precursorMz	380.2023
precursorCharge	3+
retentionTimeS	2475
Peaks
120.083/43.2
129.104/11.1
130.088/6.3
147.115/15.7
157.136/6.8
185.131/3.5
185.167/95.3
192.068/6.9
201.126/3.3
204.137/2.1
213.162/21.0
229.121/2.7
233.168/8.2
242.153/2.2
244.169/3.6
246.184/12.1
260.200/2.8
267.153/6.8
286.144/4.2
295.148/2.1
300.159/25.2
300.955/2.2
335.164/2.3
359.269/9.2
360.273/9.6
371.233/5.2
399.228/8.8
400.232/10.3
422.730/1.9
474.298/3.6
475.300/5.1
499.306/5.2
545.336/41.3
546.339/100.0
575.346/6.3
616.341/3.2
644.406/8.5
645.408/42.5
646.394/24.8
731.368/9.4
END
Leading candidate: FFLDDEKPK
Reliability: very high
Next best: none in contention
Modified residues: none; Molecular formula: C54H79N11O16; Calculated monoisotopic mass: 1137.5706 Da; Precursor error: +12.7 ppm; Backbone bonds with an ion: 5 of 8; Observed mass: 1137.585 Da; Order not shown by the fragments: D5-K7
Matched peaks: 120.08 F immonium, 129.10 y1-H2O, 130.09 y1-NH3, 147.12 y1, 242.15 y4-H2O(2+), 244.17 y2, 267.15 a2, 295.15 b2, 300.16 y5-NH3(2+), 422.73 y7(2+), 616.34 y5, 731.37 y6
Likely interfering peptide: LVADLVK, charge 2, m/z 379.25; its peaks: 213.16 b2, 246.18 y2, 359.27 y3, 399.23 b4, 474.30 y4, 545.34 y5, 644.41 y6

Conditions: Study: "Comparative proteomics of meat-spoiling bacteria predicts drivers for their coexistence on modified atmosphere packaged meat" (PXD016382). The sample: material: bacterial cells; medium: meat simulation medium; time: exponential growth phase. Peptides were generated by digestion with trypsin. Spectra from Q Exactive HF-X, fragmentation method HCD.